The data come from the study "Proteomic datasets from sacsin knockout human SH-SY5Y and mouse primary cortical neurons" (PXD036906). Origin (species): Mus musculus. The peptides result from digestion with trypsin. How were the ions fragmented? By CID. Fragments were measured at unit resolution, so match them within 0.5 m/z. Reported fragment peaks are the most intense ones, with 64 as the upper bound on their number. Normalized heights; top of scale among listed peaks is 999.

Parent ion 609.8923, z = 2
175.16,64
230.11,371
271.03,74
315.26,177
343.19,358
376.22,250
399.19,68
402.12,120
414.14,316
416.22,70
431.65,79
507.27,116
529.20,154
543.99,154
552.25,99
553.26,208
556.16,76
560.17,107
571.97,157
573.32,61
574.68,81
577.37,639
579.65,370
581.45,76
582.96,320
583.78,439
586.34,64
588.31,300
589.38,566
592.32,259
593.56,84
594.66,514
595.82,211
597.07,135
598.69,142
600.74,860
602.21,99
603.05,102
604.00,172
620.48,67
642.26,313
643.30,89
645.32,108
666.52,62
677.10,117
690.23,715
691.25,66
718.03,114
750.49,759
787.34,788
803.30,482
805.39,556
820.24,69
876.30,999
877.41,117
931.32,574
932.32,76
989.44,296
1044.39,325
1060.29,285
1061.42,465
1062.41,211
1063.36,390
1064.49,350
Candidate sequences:
  (tmt)-LAYILQIR, secure
PTMs: a TMT 6/10/11-plex tag on the N-terminus
Formula: C55[13C]4H100N13[15N]O13
Error: +0.1 ppm
Share of listed intensity explained: 42%
Bond coverage: 7 of 7
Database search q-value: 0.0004
From protein: Cadherin-6 (Cdh6, P97326)
Position in protein: 386-393
Organism: Mus musculus
Stretches of unproven order: none
Peak assignments: y1 175.16; y3 416.22; y4 529.20; y5 642.26; y6 805.39; y7 876.30; b1 343.19; b2 414.14; b3 577.37; b4 690.23; b5 803.30; b6 931.32; b7 1044.39; y2-NH3 271.03; y3-NH3 399.19; a1 315.26; p-H2O(2+) 600.74; y5 13C 643.30; b4 13C 691.25; y7 13C 877.41; b6 13C 932.32